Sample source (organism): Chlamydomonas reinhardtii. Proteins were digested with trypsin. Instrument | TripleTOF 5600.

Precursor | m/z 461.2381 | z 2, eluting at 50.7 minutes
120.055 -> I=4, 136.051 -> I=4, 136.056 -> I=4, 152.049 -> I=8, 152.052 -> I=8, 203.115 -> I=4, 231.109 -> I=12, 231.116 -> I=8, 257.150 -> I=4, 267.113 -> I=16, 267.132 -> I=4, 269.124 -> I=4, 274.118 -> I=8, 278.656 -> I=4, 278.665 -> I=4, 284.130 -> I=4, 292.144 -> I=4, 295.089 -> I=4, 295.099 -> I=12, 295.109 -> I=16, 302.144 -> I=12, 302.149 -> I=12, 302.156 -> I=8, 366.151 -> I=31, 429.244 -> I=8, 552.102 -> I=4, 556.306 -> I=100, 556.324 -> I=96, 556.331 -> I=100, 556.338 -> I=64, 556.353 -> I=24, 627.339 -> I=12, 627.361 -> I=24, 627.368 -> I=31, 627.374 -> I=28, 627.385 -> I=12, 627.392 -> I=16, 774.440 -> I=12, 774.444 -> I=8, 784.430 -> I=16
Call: M[+15.9949]FAPGNLR
Certainty: 0.90
Mods: oxidation on M1
Elemental formula: C40H64N12O11S
Calculated monoisotopic mass: 920.4538 Da
Cleavages seen: 2 of 7
Measured neutral mass: 920.462 Da
Residues the ladder does not order: M1-F2, P4-R8
Identified fragments:
- 231.116: b2-CH4SO+
- 269.124: int(PGN)
- 278.665: y5++
- 366.151: b3+
- 556.324: y5+
- 627.361: y6+